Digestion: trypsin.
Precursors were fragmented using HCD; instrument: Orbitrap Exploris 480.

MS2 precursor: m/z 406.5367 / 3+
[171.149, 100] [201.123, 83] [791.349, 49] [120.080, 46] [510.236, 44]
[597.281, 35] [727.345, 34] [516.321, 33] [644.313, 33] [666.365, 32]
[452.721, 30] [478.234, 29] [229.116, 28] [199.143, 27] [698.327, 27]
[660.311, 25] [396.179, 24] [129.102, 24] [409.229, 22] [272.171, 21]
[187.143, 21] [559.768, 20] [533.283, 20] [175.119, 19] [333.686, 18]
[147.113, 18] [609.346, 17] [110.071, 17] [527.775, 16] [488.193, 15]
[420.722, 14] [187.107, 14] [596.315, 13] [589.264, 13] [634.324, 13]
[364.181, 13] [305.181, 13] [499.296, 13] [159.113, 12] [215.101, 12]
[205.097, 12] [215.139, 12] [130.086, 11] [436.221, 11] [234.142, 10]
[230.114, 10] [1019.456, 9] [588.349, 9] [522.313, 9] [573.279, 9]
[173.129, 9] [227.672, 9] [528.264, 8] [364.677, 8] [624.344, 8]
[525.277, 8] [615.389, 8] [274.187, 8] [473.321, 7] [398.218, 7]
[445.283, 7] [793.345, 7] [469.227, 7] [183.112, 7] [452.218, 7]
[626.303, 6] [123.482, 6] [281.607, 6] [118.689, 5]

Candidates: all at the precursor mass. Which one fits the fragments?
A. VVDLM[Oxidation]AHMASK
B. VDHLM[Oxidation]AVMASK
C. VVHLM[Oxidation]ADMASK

Choice A (VVDLM[Oxidation]AHMASK). Per candidate, the matched b and y ions number 13 for A, 6 for B and 9 for C.

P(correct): 90%
Close rivals: VVDLMAHM[Oxidation]ASK: 5%
Peak labels, assuming the first: 110.07 = immonium H | 129.10 = y1-18 | 130.09 = y1-17 | 147.11 = y1 | 171.15 = a2 | 199.14 = b2 | 234.14 = y2 | 305.18 = y3 | 364.18 = y7-64^2 | 396.18 = y7^2 | 420.72 = y8-64^2 | 436.22 = y4 | 452.72 = y8^2 | 478.23 = y9-64^2 | 510.24 = y9^2 | 559.77 = y10^2 | 573.28 = y5 | 626.30 = y6-18 | 644.31 = y6 | 791.35 = y7 | 1019.46 = y9